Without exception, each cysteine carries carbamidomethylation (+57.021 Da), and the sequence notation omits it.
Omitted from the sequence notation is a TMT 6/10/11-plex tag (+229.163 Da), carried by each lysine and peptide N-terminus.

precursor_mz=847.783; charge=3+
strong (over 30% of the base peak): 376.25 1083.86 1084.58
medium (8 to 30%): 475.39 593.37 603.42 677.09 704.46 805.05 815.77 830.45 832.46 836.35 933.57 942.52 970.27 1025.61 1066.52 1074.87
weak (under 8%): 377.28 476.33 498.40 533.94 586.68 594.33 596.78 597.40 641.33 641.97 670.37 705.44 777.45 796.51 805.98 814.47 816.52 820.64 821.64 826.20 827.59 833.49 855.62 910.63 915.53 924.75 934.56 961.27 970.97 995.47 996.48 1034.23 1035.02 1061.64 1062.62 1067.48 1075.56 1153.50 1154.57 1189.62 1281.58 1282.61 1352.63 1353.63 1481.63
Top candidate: DTFPSAFASGAAQQTQTQVK (confident)
Modified residues: only the fixed ones
Calculated mass: 2540.3277 Da
Share of listed intensity explained: 66%
Bonds covered: 14 of 19
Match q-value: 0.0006
Precursor neutral mass: 2540.327 Da
Ion assignments: y1 (376.25), y1 isotope (377.28), y2 (475.39), y2 isotope (476.33), b3 (593.37), b3 isotope (594.33), b10-H2O^2+ (596.78), y3 (603.42), b11^2+ (641.33), b12^2+ (677.09), y4 (704.46), y4 isotope (705.44), b5 (777.45), b14^2+ (805.05), y5-H2O (814.47), b6-H2O (830.45), y5 (832.46), y5 isotope (833.49), y6-H2O (915.53), y6 (933.57), y6 isotope (934.56), b17^2+ (970.27), b7 (995.47), b7 isotope (996.48), y7 (1061.64), y7 isotope (1062.62), b8 (1066.52), b8 isotope (1067.48), b19^2+ (1083.86), b9 (1153.50), b9 isotope (1154.57), y8 (1189.62), b11 (1281.58), b11 isotope (1282.61), b12 (1352.63), b12 isotope (1353.63)

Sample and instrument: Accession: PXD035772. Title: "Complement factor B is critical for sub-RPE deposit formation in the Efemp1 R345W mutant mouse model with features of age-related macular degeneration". Sample origin: Mus musculus. The protease used was trypsin. MS2 spectra: CID, acquired on Orbitrap Fusion Lumos. The fragment scans are low resolution (about ±0.5 m/z).